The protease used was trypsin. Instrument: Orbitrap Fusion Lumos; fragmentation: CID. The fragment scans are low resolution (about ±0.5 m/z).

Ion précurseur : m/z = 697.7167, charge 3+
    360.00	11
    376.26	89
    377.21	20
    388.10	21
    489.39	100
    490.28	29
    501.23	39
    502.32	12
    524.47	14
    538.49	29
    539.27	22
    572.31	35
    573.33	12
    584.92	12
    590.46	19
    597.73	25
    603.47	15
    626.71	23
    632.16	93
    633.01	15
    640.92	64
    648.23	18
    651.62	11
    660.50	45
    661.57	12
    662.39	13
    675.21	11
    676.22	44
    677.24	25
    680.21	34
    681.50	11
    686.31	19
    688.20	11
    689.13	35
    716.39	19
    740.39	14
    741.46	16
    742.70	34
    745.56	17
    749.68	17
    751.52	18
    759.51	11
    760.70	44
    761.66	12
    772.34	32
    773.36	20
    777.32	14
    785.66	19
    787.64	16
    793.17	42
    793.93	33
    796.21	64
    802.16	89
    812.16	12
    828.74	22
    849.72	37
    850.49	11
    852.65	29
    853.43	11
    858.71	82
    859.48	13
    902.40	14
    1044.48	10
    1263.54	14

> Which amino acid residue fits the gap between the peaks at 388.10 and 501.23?
The gap equals 113.13 and corresponds to leucine or isoleucine (L/I), which has a residue mass of 113.08.

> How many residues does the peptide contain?
A total of 17 residues.

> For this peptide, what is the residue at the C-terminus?
Lysine, i.e. K.

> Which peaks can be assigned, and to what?
  376.26 y(1) +K(+229.16)
  489.39 y(2) +L
  716.39 y(4) +NL
  524.47 y(7)++ +FAL
  603.47 y(9)++ +GT
  660.50 y(10)++ +N
  760.70 y(12)++ +EA
  796.21 y(13)++ +A
  852.65 y(14)++ +L
  388.10 b(3) +(+42.01)-MDV
  501.23 b(4) +L
  572.31 b(5) +A
  772.34 b(7) +EA
  1044.48 b(10) +NGT
  632.16 b(12)++ +FA
  745.56 b(14)++ +LN
  802.16 b(15)++ +L
  858.71 b(16)++ +L
  793.17 b(15)-H2O++
  849.72 b(16)-H2O++
  377.21 y(1) iso1
  490.28 y(2) iso1
  502.32 b(4) iso1
  573.33 b(5) iso1
  773.36 b(7) iso1

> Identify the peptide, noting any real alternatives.
(+42.01)-MDVLAEANGTFALNLLK(+229.16)
Conf.: almost certain
Close rivals: none

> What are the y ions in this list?
y1, y2, y4, y7, y9, y10, y12, y13 and y14.

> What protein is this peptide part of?
Serpin B6 (SERPINB6, P35237), residues 1 to 17.

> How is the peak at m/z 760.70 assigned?
The annotation at m/z 760.70 is y(12)++, which stands for the last 12 residues (EANGTFALNLLK), charge 2+.

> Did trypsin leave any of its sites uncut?
It has none.